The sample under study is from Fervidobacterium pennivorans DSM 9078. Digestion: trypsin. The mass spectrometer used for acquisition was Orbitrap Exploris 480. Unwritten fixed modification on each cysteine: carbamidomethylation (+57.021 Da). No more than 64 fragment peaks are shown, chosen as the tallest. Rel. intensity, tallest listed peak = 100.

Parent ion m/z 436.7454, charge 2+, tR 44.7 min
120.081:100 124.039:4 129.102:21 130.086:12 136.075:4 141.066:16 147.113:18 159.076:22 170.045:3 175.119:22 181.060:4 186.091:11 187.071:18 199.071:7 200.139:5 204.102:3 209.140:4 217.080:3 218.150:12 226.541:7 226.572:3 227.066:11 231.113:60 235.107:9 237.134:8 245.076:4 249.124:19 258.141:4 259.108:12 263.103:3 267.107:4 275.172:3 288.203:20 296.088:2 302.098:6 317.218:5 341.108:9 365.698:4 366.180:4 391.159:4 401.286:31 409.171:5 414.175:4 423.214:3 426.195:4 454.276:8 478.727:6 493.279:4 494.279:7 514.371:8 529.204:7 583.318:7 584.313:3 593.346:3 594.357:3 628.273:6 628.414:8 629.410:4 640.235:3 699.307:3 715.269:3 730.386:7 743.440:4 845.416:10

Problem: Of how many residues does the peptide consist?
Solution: Number of residues: 7.

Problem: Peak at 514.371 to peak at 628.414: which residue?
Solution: It works out to 114.043, which fits asparagine (N) (residue mass 114.043).

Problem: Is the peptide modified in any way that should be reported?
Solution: No.

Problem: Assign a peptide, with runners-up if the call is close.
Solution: {"EDNILLR": "99%"}

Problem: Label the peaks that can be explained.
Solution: y1 = 175.119 | a2 = 217.080 | b2-H2O = 227.066 | b2 = 245.076 | y2 = 288.203 | b3-H2O = 341.108 | y3 = 401.286 | y4 = 514.371 | y5 = 628.414 | y6 = 743.440
Another precursor seems to contribute: EFGEDFEHVAK (3+), giving y1 = 147.113 | y2 = 218.150 | y3 = 317.218 | y4 = 454.276 | y5 = 583.318 | y6 = 730.386 | y7 = 845.416